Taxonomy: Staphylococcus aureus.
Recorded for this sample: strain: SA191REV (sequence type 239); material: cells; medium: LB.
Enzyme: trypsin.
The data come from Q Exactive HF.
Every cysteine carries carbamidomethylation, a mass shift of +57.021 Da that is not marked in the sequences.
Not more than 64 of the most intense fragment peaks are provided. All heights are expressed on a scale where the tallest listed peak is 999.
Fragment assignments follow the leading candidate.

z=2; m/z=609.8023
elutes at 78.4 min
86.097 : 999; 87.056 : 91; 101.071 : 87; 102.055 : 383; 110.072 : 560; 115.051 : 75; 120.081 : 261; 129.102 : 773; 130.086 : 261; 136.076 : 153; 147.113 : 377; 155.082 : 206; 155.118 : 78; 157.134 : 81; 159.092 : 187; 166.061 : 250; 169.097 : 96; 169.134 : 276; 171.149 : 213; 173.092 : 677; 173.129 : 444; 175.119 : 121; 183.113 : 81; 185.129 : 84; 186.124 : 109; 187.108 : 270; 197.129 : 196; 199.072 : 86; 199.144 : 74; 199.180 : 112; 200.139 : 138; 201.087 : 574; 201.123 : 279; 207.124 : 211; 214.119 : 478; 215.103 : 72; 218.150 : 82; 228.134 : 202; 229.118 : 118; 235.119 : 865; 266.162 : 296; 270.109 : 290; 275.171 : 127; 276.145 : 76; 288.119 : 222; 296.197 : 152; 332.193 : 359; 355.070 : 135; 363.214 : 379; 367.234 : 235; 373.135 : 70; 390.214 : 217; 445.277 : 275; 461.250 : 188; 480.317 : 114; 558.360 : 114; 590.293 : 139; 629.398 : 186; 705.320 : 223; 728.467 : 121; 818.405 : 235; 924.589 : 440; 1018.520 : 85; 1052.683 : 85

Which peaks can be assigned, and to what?
y1 +K at 147.113, y3 +GW at 390.214, y4 +A at 461.250, y5 +E at 590.293, y6 +D at 705.320, y7 +L at 818.405, y9 +SL at 1018.520, b2 +AE at 201.087, b3 +S at 288.119, y1-H2O at 129.102, y1-NH3 at 130.086, b3-H2O at 270.109, a2 at 173.092, int. DEAG at 373.135, L/I immonium at 86.097, E immonium at 102.055, W immonium at 159.092

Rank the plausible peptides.
1) AESLLDEAGWK - 0.99

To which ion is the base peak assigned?
What appears at m/z 86.097 is L/I immonium, namely the immonium ion of leucine or isoleucine.